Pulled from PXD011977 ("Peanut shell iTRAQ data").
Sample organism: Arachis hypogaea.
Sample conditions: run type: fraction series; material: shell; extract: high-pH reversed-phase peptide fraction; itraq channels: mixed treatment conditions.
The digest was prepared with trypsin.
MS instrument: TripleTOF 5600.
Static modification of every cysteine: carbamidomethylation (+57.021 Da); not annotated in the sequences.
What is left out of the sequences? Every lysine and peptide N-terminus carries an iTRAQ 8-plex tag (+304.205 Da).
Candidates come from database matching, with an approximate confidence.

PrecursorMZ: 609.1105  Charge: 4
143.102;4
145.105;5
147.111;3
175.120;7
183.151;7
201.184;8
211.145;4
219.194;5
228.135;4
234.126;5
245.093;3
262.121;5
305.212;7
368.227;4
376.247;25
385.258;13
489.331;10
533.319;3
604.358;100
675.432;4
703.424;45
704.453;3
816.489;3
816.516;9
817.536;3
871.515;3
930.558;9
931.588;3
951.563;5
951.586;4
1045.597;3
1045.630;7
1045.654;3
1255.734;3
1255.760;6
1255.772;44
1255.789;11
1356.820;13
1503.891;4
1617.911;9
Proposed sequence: ALDVLNFTPLNNKPIR [0.55] or AIDVLNFTPLNNKPIR [0.40]
Observed mass: 2432.413 Da
Fragment assignments (first sequence): 604.358 = b3, 703.424 = b4, 1255.772 = y8, 376.247 = b1, 1356.820 = y9, 385.258 = y3, 489.331 = b2, 816.516 = b5, 930.558 = b6, 1617.911 = y11, 175.120 = y1, 305.212 = tag ion, 1045.630 = y6, 228.135 = int(LN), 1503.891 = y10, 368.227 = y3-NH3, 675.432 = a4, 931.588 = y5